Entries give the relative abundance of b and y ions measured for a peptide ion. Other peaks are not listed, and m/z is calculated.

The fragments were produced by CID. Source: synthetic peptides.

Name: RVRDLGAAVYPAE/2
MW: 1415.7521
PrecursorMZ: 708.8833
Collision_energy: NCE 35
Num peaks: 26
219.098 3 y(2)+
256.177 3 b(2)+
316.150 37 y(3)+
384.727 6 b(7)++
412.278 12 b(3)+
420.246 18 b(8)++
469.780 42 b(9)++
479.214 40 y(4)+
527.305 45 b(4)+
551.312 100 b(10)++
578.282 3 y(5)+
581.299 1 y(11)++
599.838 28 b(11)++
630.833 3 y(12)++
635.357 45 b(12)++
640.389 4 b(5)+
649.319 1 y(6)+
697.410 3 b(6)+
768.448 4 b(7)+
777.378 2 y(8)+
839.485 6 b(8)+
890.462 25 y(9)+
938.553 20 b(9)+
1101.616 21 b(10)+
1161.590 2 y(11)+
1260.658 6 y(12)+

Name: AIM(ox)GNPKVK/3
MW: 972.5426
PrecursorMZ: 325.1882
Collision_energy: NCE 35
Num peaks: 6
147.113 1 y(1)+
185.128 9 b(2)+
246.181 3 y(2)+
395.218 100 y(7)++
451.760 4 y(8)++
471.329 4 y(4)+

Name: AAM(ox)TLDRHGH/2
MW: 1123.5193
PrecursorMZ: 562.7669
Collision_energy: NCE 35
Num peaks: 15
213.098 20 y(2)+
367.688 10 y(6)++
456.721 10 b(8)++
485.232 80 b(9)++
491.730 60 y(8)++
504.249 20 b(5)+
506.258 100 y(4)+
527.248 40 y(9)++
619.276 30 b(6)+
621.285 60 y(5)+
734.369 30 y(6)+
775.377 30 b(7)+
835.417 40 y(7)+
912.436 60 b(8)+
969.457 90 b(9)+

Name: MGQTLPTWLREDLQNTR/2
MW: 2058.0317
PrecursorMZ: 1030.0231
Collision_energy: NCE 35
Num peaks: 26
390.210 2 y(3)+
418.175 2 b(4)+
518.268 3 y(4)+
531.260 2 b(5)+
631.352 100 y(5)+
665.847 3 y(10)++
729.360 4 b(7)+
746.379 12 y(6)+
764.897 11 y(12)++
771.393 1 b(13)++
821.439 10 y(13)++
871.963 2 y(14)++
875.422 6 y(7)+
915.439 3 b(8)+
935.992 2 y(15)++
964.503 2 y(16)++
1184.625 4 b(10)+
1313.667 16 b(11)+
1330.686 3 y(10)+
1428.694 92 b(12)+
1431.734 2 y(11)+
1528.787 3 y(12)+
1541.778 4 b(13)+
1669.837 3 b(14)+
1783.880 2 b(15)+
1884.927 2 b(16)+

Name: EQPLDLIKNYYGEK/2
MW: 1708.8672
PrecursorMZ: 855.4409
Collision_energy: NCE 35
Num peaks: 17
333.177 3 y(3)+
496.240 4 y(4)+
621.822 1 y(10)++
659.304 3 y(5)+
678.364 4 y(11)++
696.356 3 b(6)+
717.867 1 b(12)++
726.890 100 y(12)++
773.346 14 y(6)+
782.388 10 b(13)++
790.920 10 y(13)++
809.440 4 b(7)+
901.441 15 y(7)+
1014.525 10 y(8)+
1127.609 11 y(9)+
1242.636 7 y(10)+
1452.773 11 y(12)+

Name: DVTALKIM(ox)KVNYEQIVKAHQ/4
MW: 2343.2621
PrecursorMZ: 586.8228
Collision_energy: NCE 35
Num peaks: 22
215.103 5 b(2)+
316.150 2 b(3)+
355.172 2 y(3)+
412.243 2 y(7)++
483.267 4 y(4)+
508.794 2 b(9)++
558.328 13 b(10)++
572.975 5 y(14)+++
615.350 13 b(11)++
664.852 4 y(11)++
695.420 5 y(6)+
696.881 4 b(12)++
710.729 100 y(18)+++
728.899 4 y(12)++
741.451 2 b(7)+
743.752 5 y(19)+++
761.403 2 b(13)++
802.417 4 y(13)++
823.478 2 y(7)+
825.432 5 b(14)++
858.959 2 y(14)++
881.974 2 b(15)++

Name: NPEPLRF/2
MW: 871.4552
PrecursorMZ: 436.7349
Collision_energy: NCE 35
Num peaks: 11
166.086 8 y(1)+
212.103 23 b(2)+
266.666 1 y(4)++
322.187 13 y(2)+
331.187 2 y(5)++
341.146 35 b(3)+
354.195 8 b(6)++
379.713 100 y(6)++
532.324 95 y(4)+
661.367 16 y(5)+
707.383 3 b(6)+

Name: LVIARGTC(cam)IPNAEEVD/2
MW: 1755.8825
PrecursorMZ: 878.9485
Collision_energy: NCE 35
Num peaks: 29
362.156 2 y(3)+
491.198 2 y(4)+
541.313 10 b(10)++
553.382 4 b(5)+
562.235 1 y(5)+
598.334 1 b(11)++
610.404 2 b(6)+
633.853 3 b(12)++
698.374 7 b(13)++
711.451 8 b(7)+
716.330 2 y(13)++
762.896 43 b(14)++
772.872 8 y(14)++
773.331 86 y(7)+
812.430 66 b(15)++
822.406 7 y(15)++
871.482 11 b(8)+
886.415 4 y(8)+
984.566 100 b(9)+
1046.446 4 y(9)+
1081.619 4 b(10)+
1147.494 2 y(10)+
1195.662 4 b(11)+
1204.515 3 y(11)+
1266.699 5 b(12)+
1360.616 2 y(12)+
1395.741 6 b(13)+
1431.653 1 y(13)+
1524.784 1 b(14)+

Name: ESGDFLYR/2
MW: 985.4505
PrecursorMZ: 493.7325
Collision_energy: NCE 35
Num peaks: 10
175.119 18 y(1)+
217.082 2 b(2)+
338.182 100 y(2)+
385.695 6 y(6)++
389.130 1 b(4)+
451.266 59 y(3)+
598.335 29 y(4)+
649.283 2 b(6)+
713.362 2 y(5)+
770.383 7 y(6)+

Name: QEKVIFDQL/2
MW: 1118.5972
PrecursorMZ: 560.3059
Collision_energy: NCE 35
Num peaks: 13
243.140 25 b(4)++
260.160 25 y(2)+
375.187 42 y(3)+
430.729 25 b(7)++
485.272 50 b(4)+
494.759 83 b(8)++
522.256 100 y(4)+
598.356 42 b(5)+
635.340 33 y(5)+
734.408 8 y(6)+
745.424 25 b(6)+
860.451 33 b(7)+
862.503 17 y(7)+